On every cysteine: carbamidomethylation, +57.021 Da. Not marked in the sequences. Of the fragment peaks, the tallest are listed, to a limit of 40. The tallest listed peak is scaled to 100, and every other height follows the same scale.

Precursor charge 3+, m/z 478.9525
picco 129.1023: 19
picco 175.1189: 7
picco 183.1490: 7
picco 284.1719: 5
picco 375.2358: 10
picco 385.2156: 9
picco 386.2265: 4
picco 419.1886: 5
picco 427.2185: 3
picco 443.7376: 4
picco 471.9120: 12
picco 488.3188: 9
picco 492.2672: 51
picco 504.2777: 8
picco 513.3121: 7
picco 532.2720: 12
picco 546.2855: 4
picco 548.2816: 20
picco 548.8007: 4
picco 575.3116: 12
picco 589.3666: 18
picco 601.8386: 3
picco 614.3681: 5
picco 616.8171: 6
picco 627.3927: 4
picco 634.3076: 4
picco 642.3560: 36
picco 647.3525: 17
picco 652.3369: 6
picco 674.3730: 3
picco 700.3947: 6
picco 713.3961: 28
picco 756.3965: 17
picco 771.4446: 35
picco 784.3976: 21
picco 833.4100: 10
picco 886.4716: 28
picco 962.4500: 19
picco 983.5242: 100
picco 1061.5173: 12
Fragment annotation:
175.1189	y1
386.2265	y7^2+
443.7376	y8^2+
492.2672	y9^2+
627.3927	y5
771.4446	y7
886.4716	y8
983.5242	y9
Best match: LKPLPDGSKNPLR (prob. 99%)
Elemental formula: C64H111N19O18
Calculated mass: 1433.8354 Da
Mass error: +0.2 ppm
Matched intensity: 40%
Cleavages seen: 5 of 12
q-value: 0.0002
Residues whose order the peaks leave open: L1-L4, G7-S8, K9-L12

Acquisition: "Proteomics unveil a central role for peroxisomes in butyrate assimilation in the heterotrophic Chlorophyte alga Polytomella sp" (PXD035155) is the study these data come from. Species: Polytomella sp. SAG 198.80. Sample details: strain: SAG 198.80; material: cells; medium: HBP medium with butyrate (1 gC/L); time: exponential growth phase. Digestion protease: trypsin. Acquisition instrument: Q Exactive HF.